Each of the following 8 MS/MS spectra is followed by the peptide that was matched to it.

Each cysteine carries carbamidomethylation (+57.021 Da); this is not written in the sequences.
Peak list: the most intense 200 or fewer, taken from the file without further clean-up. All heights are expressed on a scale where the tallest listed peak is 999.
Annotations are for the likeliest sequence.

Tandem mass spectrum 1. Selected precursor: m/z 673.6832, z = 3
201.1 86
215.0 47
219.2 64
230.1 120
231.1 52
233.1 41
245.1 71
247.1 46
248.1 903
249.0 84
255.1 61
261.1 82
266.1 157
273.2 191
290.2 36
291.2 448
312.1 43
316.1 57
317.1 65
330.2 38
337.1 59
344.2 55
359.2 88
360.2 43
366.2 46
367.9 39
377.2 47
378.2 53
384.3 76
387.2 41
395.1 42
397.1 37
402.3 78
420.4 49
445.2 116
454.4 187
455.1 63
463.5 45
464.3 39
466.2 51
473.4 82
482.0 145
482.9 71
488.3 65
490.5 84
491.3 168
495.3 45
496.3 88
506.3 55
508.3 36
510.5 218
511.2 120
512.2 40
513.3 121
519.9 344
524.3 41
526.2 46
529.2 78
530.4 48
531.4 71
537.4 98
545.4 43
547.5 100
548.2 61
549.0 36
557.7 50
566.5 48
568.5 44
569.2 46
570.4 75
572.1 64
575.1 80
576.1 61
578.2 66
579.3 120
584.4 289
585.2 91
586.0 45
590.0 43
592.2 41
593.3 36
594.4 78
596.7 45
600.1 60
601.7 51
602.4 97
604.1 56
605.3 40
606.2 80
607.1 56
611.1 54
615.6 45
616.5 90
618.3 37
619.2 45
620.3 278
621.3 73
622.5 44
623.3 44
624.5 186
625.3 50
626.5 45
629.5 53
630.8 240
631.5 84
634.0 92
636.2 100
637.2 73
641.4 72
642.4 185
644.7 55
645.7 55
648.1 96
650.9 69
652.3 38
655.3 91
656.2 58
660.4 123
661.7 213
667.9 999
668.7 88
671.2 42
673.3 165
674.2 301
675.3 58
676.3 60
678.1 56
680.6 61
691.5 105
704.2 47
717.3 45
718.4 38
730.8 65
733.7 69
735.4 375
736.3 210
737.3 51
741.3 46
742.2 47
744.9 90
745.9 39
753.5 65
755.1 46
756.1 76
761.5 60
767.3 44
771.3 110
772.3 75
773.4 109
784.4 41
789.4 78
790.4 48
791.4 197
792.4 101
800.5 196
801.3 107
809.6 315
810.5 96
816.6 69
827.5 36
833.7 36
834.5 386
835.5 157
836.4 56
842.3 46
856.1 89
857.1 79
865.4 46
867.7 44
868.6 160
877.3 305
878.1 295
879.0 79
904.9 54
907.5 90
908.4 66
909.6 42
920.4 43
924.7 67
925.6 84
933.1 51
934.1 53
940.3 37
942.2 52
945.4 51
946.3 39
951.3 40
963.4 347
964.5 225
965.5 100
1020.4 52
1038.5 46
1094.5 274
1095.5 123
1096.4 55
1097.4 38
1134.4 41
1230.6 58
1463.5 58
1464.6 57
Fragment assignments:
y2	291.2
y4	491.3
y5	620.3
y6	735.4
y7	834.5
y8	963.4
y9	1094.5
y10	1230.6
y12++	744.9
y13++	809.6
y14++	877.3
y15+++	630.8
b2	266.1
b5	660.4
b6	789.4
b7	925.6
b12+++	510.5
y2-H2O	273.2
y14-H2O++	868.6
b2-H2O	248.1
b4-H2O	513.3
b6-H2O	771.3
b7-H2O	907.5
b8-H2O++	519.9
b9-H2O++	584.4
b10-H2O++	634.0
b11-H2O++	691.5
b13-H2O++	791.4
b14-H2O++	856.1
b13++ or y13-H2O++	800.5
parent-H2O+++	667.9
y5 M+1	621.3
y6 M+1	736.3
b6 M+1	790.4
y7 M+1	835.5
y8 M+1	964.5
y9 M+1	1095.5
Leading candidate: EK(+8.01)K(+8.01)EEEK(+8.01)MEVDEAEK(+8.01)K(+8.01)
Estimated confidence: 0.99
Share of listed intensity explained: 44%

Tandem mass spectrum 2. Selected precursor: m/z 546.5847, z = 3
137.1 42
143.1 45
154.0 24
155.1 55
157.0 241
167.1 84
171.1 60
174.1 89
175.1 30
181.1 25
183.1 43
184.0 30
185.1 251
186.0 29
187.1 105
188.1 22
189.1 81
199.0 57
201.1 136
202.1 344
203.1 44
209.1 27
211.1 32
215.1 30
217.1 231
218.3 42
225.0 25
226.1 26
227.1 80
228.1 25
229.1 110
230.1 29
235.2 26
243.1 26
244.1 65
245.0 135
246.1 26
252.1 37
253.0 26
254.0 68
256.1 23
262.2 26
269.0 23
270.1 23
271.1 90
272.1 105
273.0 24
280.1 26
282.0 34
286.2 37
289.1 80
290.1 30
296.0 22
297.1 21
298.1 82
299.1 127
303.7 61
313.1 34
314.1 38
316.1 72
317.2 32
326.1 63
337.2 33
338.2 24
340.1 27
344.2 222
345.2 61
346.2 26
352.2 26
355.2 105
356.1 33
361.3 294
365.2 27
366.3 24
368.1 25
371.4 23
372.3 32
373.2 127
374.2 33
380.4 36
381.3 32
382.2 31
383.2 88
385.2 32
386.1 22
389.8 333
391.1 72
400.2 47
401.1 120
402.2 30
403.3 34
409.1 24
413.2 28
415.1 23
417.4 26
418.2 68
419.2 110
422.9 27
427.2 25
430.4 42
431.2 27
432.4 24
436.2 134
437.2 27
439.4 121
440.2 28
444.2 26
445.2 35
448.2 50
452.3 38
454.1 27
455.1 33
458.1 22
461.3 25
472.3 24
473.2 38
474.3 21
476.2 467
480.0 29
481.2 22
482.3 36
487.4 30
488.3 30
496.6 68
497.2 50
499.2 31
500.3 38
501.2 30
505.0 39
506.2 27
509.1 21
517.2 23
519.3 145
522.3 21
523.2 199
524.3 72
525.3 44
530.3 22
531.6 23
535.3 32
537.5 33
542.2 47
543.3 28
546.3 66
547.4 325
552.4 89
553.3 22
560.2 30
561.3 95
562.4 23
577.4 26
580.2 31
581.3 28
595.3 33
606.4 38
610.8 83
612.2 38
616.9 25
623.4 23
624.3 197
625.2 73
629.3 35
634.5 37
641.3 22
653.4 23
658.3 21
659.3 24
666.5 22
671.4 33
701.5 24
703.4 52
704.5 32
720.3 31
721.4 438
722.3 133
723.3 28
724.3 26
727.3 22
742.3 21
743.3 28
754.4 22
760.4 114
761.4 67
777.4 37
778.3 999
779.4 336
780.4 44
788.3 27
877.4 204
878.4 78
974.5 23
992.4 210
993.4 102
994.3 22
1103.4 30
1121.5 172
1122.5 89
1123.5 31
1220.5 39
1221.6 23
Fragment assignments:
y1	185.1
y2	299.1
y3	436.2
y4	523.2
y5	624.3
y6	721.4
y6++	361.3
y7	778.3
y7++	389.8
y8	877.4
y8++	439.4
y9	992.4
y10	1121.5
y10++	561.3
y11	1220.5
y11++	610.8
b2	202.1
b3	289.1
b5	517.2
y1-H2O	167.1
y3-NH3	419.2
y7-H2O	760.4
y10-H2O++	552.4
b3-H2O	271.1
b3-NH3	272.1
b4-NH3	401.1
a2	174.1
b4-NH3 M+1	402.2
y3 M+1	437.2
y4 M+1	524.3
y5 M+1	625.2
y6 M+1	722.3
y7-H2O M+1	761.4
y7 M+1	779.4
y8 M+1	878.4
y9 M+1	993.4
y10 M+1	1122.5
y11 M+1	1221.6
Leading candidate: SNSEVEDVGPTSHNR(+10.01)
Estimated confidence: 0.99
Share of listed intensity explained: 45%

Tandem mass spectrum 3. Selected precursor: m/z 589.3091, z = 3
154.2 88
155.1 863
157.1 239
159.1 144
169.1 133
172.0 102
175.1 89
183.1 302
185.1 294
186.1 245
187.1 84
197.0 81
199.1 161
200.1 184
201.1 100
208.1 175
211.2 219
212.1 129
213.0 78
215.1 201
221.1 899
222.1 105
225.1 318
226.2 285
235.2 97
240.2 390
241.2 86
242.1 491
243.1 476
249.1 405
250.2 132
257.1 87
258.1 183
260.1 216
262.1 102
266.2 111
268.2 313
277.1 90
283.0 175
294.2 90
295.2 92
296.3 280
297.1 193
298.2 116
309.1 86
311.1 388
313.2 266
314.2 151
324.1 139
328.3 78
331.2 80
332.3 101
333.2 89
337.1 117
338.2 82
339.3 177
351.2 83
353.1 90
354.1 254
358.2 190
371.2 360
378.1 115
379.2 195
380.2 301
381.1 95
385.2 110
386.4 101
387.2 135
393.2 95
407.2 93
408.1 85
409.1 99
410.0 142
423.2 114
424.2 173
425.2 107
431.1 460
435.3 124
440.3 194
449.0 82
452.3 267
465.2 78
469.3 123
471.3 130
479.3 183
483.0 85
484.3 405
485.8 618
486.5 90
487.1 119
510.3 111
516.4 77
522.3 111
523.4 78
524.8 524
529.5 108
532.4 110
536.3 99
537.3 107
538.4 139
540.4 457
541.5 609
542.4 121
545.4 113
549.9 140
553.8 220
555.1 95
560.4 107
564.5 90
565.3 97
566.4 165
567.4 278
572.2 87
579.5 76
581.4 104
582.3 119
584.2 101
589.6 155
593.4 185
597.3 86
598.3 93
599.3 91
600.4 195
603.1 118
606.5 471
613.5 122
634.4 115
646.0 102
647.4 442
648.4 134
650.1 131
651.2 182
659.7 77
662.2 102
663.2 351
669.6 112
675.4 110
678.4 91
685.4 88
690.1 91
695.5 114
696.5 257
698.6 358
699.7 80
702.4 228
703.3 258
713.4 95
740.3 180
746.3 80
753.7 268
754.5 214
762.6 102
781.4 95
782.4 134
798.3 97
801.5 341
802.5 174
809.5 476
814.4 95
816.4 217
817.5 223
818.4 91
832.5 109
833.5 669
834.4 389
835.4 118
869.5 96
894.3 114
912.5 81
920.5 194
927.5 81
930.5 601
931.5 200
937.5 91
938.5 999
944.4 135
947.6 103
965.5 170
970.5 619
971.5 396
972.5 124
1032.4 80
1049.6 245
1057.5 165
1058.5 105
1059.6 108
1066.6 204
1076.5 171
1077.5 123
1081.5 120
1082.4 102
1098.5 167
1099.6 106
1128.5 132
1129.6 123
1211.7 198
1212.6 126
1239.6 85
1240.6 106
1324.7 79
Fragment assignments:
y1	155.1
y2	268.2
y3	431.1
y5	647.4
y6	833.5
y7	970.5
y7++	485.8
y8	1098.5
y8++	549.9
y9	1211.7
y9++	606.5
y10	1324.7
y10++	663.2
y11++	698.6
y12++	762.6
b4	371.2
b3-H2O	225.1
y4 or b10++	560.4
Imm-W	159.1
y5 M+1	648.4
y6 M+1	834.4
y7 M+1	971.5
y8 M+1	1099.6
y9 M+1	1212.6
Leading candidate: GGQQALLQHWSEYIK(+8.01)
Estimated confidence: 0.99
Share of listed intensity explained: 21%

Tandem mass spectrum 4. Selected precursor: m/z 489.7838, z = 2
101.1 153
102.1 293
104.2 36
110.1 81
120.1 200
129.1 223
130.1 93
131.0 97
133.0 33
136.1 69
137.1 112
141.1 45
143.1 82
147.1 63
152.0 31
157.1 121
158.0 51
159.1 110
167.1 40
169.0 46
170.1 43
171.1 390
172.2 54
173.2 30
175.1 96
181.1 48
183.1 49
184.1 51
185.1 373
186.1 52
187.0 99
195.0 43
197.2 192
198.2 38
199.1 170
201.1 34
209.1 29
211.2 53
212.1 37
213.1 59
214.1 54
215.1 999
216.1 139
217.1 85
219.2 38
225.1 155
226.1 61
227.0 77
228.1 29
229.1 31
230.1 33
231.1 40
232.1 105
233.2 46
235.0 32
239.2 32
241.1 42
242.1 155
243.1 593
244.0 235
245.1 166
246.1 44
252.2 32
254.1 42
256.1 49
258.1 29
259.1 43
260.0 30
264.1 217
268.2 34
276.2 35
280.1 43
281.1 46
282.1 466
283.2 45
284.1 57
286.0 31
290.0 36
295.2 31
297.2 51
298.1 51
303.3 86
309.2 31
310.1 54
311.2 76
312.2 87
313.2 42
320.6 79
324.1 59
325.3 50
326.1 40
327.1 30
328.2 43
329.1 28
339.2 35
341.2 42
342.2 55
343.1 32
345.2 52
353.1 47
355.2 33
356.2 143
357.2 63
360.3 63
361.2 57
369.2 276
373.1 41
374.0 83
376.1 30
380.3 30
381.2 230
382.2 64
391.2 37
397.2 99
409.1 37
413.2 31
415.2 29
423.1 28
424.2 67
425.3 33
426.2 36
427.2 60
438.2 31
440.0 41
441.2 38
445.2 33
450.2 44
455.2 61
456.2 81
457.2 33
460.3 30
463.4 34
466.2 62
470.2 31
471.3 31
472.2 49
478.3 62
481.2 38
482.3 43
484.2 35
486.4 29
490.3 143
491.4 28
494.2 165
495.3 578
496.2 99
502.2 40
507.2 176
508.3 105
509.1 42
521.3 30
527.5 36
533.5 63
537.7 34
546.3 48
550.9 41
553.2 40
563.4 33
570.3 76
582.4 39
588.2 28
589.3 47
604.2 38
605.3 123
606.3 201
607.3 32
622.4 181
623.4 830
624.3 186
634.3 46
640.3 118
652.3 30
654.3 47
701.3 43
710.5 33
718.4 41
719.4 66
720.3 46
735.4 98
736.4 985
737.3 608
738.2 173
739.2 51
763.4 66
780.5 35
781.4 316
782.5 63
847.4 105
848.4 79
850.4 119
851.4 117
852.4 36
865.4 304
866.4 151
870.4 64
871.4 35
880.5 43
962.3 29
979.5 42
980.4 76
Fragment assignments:
y1	185.1
y2	282.1
y3	381.2
y4	495.3
y5	623.4
y5++	312.2
y6	736.4
y7	865.4
b2	243.1
b3	356.2
y2-H2O	264.1
y5-NH3	606.3
y7-H2O	847.4
b2-H2O	225.1
a2	215.1
a3	328.2
y3 M+1	382.2
y4 M+1	496.2
y5-NH3 M+1	607.3
y5 M+1	624.3
y6 M+1	737.3
y7 M+1	866.4
Leading candidate: LELQNVPR(+10.01)
Estimated confidence: 0.99
Share of listed intensity explained: 38%

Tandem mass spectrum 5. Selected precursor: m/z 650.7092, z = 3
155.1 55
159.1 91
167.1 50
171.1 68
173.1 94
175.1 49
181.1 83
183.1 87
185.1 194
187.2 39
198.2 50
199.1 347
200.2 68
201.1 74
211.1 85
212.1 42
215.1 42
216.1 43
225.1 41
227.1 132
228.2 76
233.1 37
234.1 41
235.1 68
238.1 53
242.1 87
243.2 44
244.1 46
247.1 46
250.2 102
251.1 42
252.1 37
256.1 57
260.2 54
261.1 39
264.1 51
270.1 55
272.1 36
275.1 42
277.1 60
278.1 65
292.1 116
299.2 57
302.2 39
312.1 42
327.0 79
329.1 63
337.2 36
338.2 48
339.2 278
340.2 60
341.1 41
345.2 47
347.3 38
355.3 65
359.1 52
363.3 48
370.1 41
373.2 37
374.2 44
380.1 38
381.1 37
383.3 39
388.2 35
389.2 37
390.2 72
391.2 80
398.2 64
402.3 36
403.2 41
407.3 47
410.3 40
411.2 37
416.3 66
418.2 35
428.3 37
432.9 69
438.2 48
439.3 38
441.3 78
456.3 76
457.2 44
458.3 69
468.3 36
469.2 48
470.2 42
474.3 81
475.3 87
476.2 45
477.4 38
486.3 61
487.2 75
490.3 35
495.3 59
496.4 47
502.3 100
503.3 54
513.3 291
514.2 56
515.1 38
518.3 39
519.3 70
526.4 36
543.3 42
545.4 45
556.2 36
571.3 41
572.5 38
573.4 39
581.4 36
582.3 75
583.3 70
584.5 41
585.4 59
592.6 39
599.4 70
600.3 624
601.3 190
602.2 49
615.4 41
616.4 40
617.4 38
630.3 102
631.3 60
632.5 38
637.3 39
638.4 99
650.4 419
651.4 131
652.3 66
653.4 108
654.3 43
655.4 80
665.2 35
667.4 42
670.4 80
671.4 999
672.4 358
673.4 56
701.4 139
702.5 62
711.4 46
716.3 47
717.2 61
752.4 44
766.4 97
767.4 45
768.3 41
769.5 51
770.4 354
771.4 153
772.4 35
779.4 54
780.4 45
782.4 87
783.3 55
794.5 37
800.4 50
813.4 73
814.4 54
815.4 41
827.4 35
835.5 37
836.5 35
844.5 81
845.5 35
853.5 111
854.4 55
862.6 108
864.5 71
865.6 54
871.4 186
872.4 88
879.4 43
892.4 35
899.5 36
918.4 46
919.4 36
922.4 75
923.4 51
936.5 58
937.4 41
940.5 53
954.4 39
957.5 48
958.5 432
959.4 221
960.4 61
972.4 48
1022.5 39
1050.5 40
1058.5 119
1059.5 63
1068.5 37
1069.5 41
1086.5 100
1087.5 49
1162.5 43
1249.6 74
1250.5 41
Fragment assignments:
y1	185.1
y2	256.1
y3	355.3
y4	456.3
y5	513.3
y6	600.3
y7	671.4
y8	770.4
y9	871.4
y10	958.5
y11	1086.5
y12	1249.6
y16++	862.6
b2	227.1
b3	363.3
b5	573.4
b6	701.4
b7	864.5
y7-H2O	653.4
a2	199.1
y16-H2O++ or y9-H2O	853.5
y5 M+1	514.2
y6 M+1	601.3
y7 M+1	672.4
b6 M+1	702.5
y8 M+1	771.4
y9 M+1	872.4
y10 M+1	959.4
y11 M+1	1087.5
y12 M+1	1250.5
Leading candidate: IIK(+8.01)PLQYQSTVASGTVAR(+10.01)
Estimated confidence: 0.99
Share of listed intensity explained: 37%

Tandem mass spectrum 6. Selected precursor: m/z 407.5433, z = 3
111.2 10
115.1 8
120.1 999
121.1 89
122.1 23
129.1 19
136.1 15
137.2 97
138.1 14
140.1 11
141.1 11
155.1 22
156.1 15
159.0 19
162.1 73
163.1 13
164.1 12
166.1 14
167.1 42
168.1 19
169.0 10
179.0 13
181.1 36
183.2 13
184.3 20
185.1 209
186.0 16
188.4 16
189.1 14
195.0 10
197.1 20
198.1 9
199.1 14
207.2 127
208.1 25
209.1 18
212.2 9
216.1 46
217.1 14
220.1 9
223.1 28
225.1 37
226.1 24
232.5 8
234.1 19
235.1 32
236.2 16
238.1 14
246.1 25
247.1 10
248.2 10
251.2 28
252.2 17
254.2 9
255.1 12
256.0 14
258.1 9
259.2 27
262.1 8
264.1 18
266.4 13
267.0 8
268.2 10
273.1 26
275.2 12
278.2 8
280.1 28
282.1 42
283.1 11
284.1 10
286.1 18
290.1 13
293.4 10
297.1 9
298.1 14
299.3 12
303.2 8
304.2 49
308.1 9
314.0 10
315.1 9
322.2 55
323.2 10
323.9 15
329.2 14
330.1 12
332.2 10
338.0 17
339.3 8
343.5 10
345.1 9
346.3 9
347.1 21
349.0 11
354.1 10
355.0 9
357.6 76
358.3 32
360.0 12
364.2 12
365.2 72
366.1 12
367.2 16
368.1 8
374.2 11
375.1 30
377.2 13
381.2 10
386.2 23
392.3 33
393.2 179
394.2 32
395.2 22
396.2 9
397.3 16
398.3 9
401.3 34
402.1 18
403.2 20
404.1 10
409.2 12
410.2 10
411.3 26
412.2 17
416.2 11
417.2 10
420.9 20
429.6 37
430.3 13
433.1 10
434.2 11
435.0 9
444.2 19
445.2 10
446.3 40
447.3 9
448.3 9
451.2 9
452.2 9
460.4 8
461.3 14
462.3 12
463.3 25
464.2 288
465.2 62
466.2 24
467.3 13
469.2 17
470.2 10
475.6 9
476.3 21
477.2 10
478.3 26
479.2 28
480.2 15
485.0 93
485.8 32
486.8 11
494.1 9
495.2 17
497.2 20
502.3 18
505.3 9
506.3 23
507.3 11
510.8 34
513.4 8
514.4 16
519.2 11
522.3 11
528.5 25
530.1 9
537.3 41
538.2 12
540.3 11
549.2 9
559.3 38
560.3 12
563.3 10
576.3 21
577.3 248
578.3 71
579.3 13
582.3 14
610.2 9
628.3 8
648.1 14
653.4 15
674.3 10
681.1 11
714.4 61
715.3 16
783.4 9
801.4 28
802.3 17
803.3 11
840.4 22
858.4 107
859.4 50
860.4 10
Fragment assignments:
y1	185.1
y2	322.2
y3	393.2
y4	464.2
y5	577.3
y6	714.4
y7	801.4
y8	858.4
y10++	537.3
b2	235.1
y1-H2O	167.1
y2-H2O	304.2
y4-H2O	446.3
y9-H2O++	485.0
b4-NH3	403.2
a2	207.2
Imm-F	120.1
y3 M+1	394.2
y4-H2O M+1	447.3
y4 M+1	465.2
y5 M+1	578.3
y6 M+1	715.3
y7 M+1	802.3
y8 M+1	859.4
Leading candidate: FSQGSHLAAHR(+10.01)
Estimated confidence: 0.99
Share of listed intensity explained: 49%

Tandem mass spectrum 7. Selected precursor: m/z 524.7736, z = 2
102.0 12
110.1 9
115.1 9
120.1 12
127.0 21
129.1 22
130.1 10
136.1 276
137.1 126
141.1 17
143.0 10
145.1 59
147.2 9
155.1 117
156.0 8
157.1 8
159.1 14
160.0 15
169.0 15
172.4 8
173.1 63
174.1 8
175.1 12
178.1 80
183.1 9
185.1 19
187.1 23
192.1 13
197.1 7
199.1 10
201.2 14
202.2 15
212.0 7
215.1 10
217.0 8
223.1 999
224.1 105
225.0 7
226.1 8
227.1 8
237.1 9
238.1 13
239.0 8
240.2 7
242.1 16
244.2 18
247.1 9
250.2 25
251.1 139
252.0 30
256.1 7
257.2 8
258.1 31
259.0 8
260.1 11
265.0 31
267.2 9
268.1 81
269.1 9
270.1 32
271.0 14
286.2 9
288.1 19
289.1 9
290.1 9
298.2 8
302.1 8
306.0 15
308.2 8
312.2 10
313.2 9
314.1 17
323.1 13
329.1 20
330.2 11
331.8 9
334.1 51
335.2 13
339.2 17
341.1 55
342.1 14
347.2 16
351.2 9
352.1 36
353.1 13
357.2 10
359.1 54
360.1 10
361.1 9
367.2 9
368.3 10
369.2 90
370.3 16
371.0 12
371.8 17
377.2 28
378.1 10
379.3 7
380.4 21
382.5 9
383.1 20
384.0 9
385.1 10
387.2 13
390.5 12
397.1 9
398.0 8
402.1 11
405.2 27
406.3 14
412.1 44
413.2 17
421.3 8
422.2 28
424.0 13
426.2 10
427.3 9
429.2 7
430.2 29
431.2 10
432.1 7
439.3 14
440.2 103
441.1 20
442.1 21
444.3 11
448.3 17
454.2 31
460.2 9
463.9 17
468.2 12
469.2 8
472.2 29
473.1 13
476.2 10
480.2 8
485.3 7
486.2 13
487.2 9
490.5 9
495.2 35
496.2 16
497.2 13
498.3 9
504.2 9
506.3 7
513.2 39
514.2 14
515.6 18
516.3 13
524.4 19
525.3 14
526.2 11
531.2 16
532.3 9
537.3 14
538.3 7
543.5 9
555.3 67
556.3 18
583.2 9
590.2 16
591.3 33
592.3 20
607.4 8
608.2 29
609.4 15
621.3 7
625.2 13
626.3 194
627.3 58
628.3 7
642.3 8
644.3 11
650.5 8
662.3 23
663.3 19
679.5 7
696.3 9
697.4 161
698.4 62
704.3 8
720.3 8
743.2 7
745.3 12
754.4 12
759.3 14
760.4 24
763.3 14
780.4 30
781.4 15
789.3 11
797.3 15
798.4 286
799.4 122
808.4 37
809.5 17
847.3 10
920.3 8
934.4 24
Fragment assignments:
y1	155.1
y2	268.1
y3	369.2
y4	440.2
y5	555.3
y6	626.3
y7	697.4
y8	798.4
b2	251.1
b3	352.1
y2-H2O	250.2
y4-H2O	422.2
y6-H2O	608.2
y8-H2O	780.4
b3-H2O	334.1
b4-H2O	405.2
b6-H2O	591.3
b7-H2O	662.3
a2	223.1
Imm-Y	136.1
y3 M+1	370.3
y4 M+1	441.1
y5 M+1	556.3
y6-H2O M+1	609.4
y6 M+1	627.3
y7 M+1	698.4
y8-H2O M+1	781.4
y8 M+1	799.4
Leading candidate: SYTAADATLK(+8.01)
Estimated confidence: 0.99
Share of listed intensity explained: 53%

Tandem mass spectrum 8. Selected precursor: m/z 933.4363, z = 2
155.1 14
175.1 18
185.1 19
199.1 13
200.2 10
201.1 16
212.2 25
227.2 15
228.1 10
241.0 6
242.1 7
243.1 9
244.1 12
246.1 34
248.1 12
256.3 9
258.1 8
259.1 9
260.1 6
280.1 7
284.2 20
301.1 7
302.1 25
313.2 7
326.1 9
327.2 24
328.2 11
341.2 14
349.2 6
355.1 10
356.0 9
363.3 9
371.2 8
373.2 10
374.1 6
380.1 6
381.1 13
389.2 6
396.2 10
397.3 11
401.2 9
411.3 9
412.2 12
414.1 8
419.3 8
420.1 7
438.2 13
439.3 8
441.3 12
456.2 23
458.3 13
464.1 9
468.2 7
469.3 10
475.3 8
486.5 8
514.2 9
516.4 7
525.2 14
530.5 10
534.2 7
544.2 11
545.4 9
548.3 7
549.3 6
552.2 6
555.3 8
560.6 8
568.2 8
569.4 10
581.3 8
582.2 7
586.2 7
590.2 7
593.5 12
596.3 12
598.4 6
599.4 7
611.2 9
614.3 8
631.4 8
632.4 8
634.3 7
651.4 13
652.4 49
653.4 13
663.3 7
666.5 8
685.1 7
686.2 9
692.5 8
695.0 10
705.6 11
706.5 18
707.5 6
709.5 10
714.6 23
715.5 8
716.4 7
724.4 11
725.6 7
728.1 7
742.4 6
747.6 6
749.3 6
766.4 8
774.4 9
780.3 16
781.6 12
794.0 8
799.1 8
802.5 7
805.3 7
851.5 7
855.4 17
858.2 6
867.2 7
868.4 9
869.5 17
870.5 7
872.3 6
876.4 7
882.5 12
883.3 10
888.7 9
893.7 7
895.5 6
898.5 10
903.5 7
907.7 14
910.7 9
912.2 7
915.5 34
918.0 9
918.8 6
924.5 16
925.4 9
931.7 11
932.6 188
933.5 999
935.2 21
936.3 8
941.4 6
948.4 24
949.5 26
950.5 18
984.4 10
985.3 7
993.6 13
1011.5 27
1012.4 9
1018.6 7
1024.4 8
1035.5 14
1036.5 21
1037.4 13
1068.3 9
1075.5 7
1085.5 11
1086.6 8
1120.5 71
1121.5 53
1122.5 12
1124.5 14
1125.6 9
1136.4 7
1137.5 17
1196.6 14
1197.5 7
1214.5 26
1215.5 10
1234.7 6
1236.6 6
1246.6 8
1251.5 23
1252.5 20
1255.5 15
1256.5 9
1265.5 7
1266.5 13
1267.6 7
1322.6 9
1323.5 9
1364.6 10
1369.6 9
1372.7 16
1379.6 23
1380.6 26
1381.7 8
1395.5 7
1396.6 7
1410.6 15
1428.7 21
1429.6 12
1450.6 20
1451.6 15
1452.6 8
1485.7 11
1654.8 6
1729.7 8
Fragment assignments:
y1	155.1
y2	212.2
y3	327.2
y4	456.2
y5	555.3
y6	652.4
y8	882.5
y9	1011.5
y10	1124.5
y11	1255.5
y13	1485.7
y15	1729.7
b3	381.1
b5	611.2
b6	742.4
b7	855.4
b8	984.4
b9	1085.5
b10	1214.5
b12	1410.6
b14	1654.8
b2-H2O	248.1
b3-H2O	363.3
b6-H2O	724.4
b10-H2O	1196.6
parent-H2O++	924.5
y6 M+1	653.4
b8 M+1	985.3
y9 M+1	1012.4
b9 M+1	1086.6
y10 M+1	1125.6
b10 M+1	1215.5
y11 M+1	1256.5
Leading candidate: K(+8.01)EDTEMLETEPVEDGK(+8.01)
Estimated confidence: 0.99
Share of listed intensity explained: 13%

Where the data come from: The sample was sourced from Homo sapiens. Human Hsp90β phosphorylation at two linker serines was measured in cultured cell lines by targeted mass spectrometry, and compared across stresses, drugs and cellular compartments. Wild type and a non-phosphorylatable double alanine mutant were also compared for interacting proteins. Instrument of acquisition: Orbitrap Fusion. Fragment masses are of low resolution, good to about 0.5 m/z.